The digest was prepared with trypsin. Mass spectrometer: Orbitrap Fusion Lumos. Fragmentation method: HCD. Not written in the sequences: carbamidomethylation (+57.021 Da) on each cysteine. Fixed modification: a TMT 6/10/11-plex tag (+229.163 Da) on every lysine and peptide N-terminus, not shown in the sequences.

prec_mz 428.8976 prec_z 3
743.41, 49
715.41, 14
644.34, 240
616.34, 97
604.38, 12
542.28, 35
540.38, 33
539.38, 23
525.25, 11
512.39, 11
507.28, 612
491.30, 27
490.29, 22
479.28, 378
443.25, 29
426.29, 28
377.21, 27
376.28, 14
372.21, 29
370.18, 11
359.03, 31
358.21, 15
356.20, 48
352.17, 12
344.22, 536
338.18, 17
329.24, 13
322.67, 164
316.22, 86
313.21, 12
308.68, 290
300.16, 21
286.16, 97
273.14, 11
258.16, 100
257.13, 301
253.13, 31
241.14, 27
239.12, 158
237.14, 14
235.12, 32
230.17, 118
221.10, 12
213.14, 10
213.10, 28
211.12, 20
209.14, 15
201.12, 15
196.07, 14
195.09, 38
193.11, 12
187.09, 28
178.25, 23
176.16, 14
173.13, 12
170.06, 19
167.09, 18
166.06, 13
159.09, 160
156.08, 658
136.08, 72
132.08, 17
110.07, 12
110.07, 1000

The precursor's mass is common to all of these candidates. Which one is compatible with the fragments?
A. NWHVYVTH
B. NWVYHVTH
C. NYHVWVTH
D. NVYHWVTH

C, NYHVWVTH.

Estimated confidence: confident, 99%
Labelled peaks: 156.08 = y1; 257.13 = y2; 356.20 = y3; 542.28 = y4; 344.22 = b1; 507.28 = b2; 644.34 = b3; 322.67 = b3^2+; 743.41 = b4; 372.21 = b4^2+; 239.12 = y2-18; 338.18 = y3-18; 316.22 = a1; 479.28 = a2; 616.34 = a3; 715.41 = a4; 173.13 = internal-VT-28; 201.12 = internal-VT; 209.14 = internal-HV-28; 237.14 = internal-HV; 258.16 = internal-VW-28; 286.16 = internal-VW; 110.07 = imm H; 136.08 = imm Y; 159.09 = imm W; 230.17 = cleaved tag